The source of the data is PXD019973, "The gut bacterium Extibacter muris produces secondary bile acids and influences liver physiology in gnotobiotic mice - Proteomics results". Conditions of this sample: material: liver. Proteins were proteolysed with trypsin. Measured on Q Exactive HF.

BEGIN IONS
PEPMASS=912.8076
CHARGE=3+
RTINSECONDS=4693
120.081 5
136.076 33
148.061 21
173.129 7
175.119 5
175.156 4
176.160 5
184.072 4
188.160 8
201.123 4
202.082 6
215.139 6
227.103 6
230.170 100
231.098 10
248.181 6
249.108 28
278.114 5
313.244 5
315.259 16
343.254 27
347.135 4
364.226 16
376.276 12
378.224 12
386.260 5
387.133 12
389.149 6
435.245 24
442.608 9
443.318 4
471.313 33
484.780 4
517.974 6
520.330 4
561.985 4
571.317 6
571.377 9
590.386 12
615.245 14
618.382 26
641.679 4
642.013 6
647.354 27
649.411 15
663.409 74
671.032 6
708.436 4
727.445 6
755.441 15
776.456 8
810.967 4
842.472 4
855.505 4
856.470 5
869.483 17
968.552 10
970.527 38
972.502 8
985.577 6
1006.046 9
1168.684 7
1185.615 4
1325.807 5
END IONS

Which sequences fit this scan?
(tmt)-IQFHNVK(tmt)PEC(cam)LDAYNSLTE
Estimated confidence: 99%

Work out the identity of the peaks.
F immonium 120.081
Y immonium 136.076
y1 148.061
int(SL-CO) 173.129
int(NS-H2O) 184.072
int(SL) 201.123
int(NS) 202.082
int(LT) 215.139
int(PE) 227.103
intact tag 230.170
y2-H2O 231.098
y2 249.108
int(YN) 278.114
a1 315.259
b1 343.254
b4 2+ 378.224
int(PEC(cam)) 387.133
int(C(cam)LD) 389.149
b5 2+ 435.245
a2 443.318
b2 471.313
b6 2+ 484.780
int(NVK(tmt)) 571.377
a3 590.386
int(PEC(cam)LD) 615.245
b3 618.382
b7 2+ 663.409
int(HNVK(tmt)) 708.436
a4 727.445
b4 755.441
b9 2+ 776.456
b10 2+ 856.470
b5 869.483
b6 968.552
b12 2+ 970.527
b13 2+ 1006.046
b7 1325.807